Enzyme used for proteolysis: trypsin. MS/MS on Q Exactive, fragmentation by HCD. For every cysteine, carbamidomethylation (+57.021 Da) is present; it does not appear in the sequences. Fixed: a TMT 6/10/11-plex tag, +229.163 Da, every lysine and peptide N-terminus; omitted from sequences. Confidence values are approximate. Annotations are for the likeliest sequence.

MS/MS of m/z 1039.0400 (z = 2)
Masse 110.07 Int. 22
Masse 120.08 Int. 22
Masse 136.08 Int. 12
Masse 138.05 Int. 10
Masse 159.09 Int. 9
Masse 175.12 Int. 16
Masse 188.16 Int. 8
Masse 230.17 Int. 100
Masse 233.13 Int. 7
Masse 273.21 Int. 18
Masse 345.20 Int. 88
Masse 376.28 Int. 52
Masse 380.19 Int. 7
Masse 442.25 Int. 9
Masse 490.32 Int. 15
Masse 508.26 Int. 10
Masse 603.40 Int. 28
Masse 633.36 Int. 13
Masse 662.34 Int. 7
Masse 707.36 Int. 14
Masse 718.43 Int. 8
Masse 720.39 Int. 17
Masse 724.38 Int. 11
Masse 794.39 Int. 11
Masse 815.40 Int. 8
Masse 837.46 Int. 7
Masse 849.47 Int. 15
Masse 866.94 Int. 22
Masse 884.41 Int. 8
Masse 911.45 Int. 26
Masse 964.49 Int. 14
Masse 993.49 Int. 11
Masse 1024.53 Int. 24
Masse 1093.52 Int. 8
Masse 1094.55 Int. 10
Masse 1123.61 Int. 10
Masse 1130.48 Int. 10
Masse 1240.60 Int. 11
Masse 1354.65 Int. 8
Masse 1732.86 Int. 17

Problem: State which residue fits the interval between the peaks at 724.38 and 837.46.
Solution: A difference of 113.08 is observed; it matches leucine or isoleucine (L/I), residue mass 113.08.

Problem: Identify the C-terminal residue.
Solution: That is lysine (K).

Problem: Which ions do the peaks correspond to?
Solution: y(1) +K at 376.28, y(2) +N at 490.32, y(3) +L at 603.40, y(4) +D at 718.43, y(5) +M at 849.47, y(6) +D at 964.49, y(7) +E at 1093.52, y(8) +F at 1240.60, y(13) at 1732.86, y(13)++ at 866.94, b(1) +D at 345.20, b(2) +P at 442.25, b(5) +PAN at 724.38, b(6) +L at 837.46, b(5)-NH3 at 707.36, internal PPAN at 380.19, immonium F at 120.08, whole tag at 230.17

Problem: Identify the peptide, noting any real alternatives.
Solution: DPPANLFEDMDLNK
Posterior probability: 99%

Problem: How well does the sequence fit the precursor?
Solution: The m/z should be 1039.0374 in theory, so the error is +2.5 ppm.

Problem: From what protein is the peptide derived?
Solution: Peptidyl-prolyl cis-trans isomerase FKBP10 (FKBP10, Q96AY3), residues 500 to 513.